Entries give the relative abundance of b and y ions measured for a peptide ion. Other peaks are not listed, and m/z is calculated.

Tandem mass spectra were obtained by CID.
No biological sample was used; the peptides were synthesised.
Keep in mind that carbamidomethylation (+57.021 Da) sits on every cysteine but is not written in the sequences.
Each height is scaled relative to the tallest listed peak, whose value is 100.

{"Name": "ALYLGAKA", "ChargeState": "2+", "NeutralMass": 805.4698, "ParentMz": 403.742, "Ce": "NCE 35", "data": [[185.128,34,"b2"],[218.150,4,"y2"],[289.187,4,"y3"],[311.682,17,"y6++"],[346.208,48,"y4"],[348.192,22,"b3"],[359.218,29,"b7++"],[368.224,2,"y7++"],[459.293,24,"y5"],[461.276,27,"b4"],[518.297,3,"b5"],[589.334,9,"b6"],[622.356,100,"y6"],[717.429,17,"b7"],[735.440,1,"y7"]]}

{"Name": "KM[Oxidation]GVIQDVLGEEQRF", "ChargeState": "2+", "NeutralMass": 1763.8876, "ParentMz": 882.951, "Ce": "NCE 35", "data": [[450.246,33,"y3"],[545.312,7,"b5"],[579.289,33,"y4"],[673.370,13,"b6"],[708.331,13,"y5"],[765.353,67,"y6"],[788.397,33,"b7"],[800.412,100,"b14++"],[818.904,27,"y14++"],[977.505,67,"y8"],[1000.550,20,"b9"],[1092.532,60,"y9"],[1186.614,13,"b11"],[1220.591,40,"y10"],[1315.656,20,"b12"],[1333.675,47,"y11"],[1489.765,27,"y13"],[1636.800,13,"y14"]]}

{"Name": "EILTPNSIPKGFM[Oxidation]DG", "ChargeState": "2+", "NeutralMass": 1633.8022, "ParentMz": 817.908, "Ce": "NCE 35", "data": [[243.134,2,"b2"],[338.102,8,"y3"],[356.218,5,"b3"],[457.266,14,"b4"],[485.170,3,"y4"],[541.253,2,"y10++"],[542.192,3,"y5"],[554.318,2,"b5"],[589.779,44,"y11++"],[640.303,43,"y12++"],[649.361,3,"b12++"],[668.361,10,"b6"],[670.286,4,"y6"],[696.845,22,"y13++"],[722.879,7,"b13++"],[753.387,14,"y14++"],[755.393,6,"b7"],[767.339,96,"y7"],[780.392,10,"b14++"],[868.477,19,"b8"],[880.423,9,"y8"],[965.530,2,"b9"],[967.455,12,"y9"],[1081.498,3,"y10"],[1093.625,3,"b10"],[1178.551,100,"y11"],[1279.599,21,"y12"],[1297.715,3,"b12"],[1392.683,4,"y13"]]}

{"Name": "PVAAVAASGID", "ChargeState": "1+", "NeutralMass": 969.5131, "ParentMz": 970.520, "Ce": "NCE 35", "data": [[339.203,5,"b4"],[438.271,8,"b5"],[462.219,1,"y5"],[509.308,15,"b6"],[533.257,2,"y6"],[580.345,21,"b7"],[632.325,3,"y7"],[667.377,21,"b8"],[703.362,1,"y8"],[724.399,40,"b9"],[774.399,2,"y9"],[837.483,100,"b10"]]}

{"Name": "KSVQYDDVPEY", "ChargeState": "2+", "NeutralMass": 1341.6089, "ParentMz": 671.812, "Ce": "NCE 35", "data": [[408.177,60,"y3"],[443.261,1,"b4"],[507.245,2,"y4"],[516.753,3,"b9++"],[581.275,10,"b10++"],[606.325,2,"b5"],[721.352,1,"b6"],[836.378,2,"b7"],[900.362,2,"y7"],[935.447,100,"b8"],[1161.542,7,"b10"]]}

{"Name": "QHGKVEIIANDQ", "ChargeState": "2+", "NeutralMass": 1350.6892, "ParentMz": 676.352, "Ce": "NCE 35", "data": [[262.103,25,"y2"],[266.125,5,"b2"],[323.146,4,"b3"],[376.146,30,"y3"],[447.183,100,"y4"],[451.241,4,"b4"],[488.782,2,"b9++"],[515.282,5,"y9++"],[543.793,4,"y10++"],[545.804,5,"b10++"],[550.310,5,"b5"],[560.267,88,"y5"],[603.317,53,"b11++"],[612.323,16,"y11++"],[792.436,18,"b7"],[802.394,14,"y7"],[901.463,9,"y8"],[905.520,25,"b8"],[976.557,12,"b9"],[1029.557,7,"y9"],[1086.579,33,"y10"],[1090.600,4,"b10"],[1205.627,7,"b11"]]}

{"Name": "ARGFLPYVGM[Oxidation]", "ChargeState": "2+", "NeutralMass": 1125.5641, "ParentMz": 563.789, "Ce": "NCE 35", "data": [[166.053,11,"y1"],[223.075,30,"y2"],[228.146,3,"b2"],[285.167,4,"b3"],[322.143,23,"y3"],[432.235,11,"b4"],[452.756,5,"b8++"],[481.266,17,"b9++"],[485.206,7,"y4"],[528.271,5,"y9++"],[545.319,100,"b5"],[582.259,70,"y5"],[642.372,5,"b6"],[695.343,6,"y6"],[805.436,33,"b7"],[899.433,10,"y8"],[904.504,62,"b8"],[961.525,29,"b9"]]}

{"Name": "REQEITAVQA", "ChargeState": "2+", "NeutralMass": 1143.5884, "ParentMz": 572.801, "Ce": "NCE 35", "data": [[218.114,19,"y2"],[317.182,7,"y3"],[388.219,4,"y4"],[414.714,18,"b7++"],[464.248,100,"b8++"],[489.267,14,"y5"],[528.278,61,"b9++"],[543.252,2,"b4"],[656.336,21,"b5"],[757.384,12,"b6"],[828.421,31,"b7"],[927.489,68,"b8"]]}